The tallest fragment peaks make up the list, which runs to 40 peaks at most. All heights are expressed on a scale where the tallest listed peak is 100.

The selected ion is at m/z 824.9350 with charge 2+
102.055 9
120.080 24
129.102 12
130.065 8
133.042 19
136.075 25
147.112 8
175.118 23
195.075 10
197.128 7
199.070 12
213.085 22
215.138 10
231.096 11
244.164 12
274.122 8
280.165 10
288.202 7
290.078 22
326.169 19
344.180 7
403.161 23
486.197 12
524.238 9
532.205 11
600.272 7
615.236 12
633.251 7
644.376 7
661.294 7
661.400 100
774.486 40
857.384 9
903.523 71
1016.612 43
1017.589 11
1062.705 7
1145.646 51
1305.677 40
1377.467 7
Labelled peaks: 175.118 y1 +R | 288.202 y2 +L | 661.400 y5 +PYI | 774.486 y6 +I | 903.523 y7 +E | 1016.612 y8 +L | 1145.646 y9 +E | 1305.677 y10 +C(+57.02) | 231.096 b2 +ET | 344.180 b3 +L | 633.251 b5 +C(+57.02)E | 644.376 y5-NH3 | 213.085 b2-H2O | 326.169 b3-H2O | 486.197 b4-H2O | 615.236 b5-H2O | 102.055 a1 | 197.128 TL-H2O internal | 215.138 TL internal | 274.122 LC(+57.02) internal | 290.078 C(+57.02)E internal | 403.161 LC(+57.02)E internal | 532.205 C(+57.02)ELE internal | 133.042 imm. C(cam) | 136.075 imm. Y
Peptide: ETLC(+57.02)ELEIPYILR
P(correct): 99%
Mods: carbamidomethylation on C4 | Intensity explained: 80% | Backbone bonds with an ion: 9 of 12 | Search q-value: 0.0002 | Source protein: GST N-terminal domain-containing protein (Mp_6g02770, A0AAF6BMW2) | Location: 302-314 | Species: Marchantia polymorpha | Precursor neutral mass: 1647.855 Da | Residues whose order the peaks leave open: E1-T2, P9-I11

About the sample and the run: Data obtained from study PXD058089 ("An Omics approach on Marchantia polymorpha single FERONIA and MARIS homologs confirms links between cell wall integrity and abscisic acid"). The specimen is from Marchantia polymorpha. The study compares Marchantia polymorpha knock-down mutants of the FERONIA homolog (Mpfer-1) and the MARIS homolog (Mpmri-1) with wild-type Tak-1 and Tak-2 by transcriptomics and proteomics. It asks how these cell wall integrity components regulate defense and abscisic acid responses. Experimental condition: run type: fraction series; material: thallus with rhizoids; pooled conditions: Tak-1, Tak-2, Mpfer-1, Mpmri-1; extract: strong cation exchange fractionation; fraction: SCX fraction 6. The digest was prepared with trypsin. Mass spectrometer Q Exactive Plus, fragmentation HCD.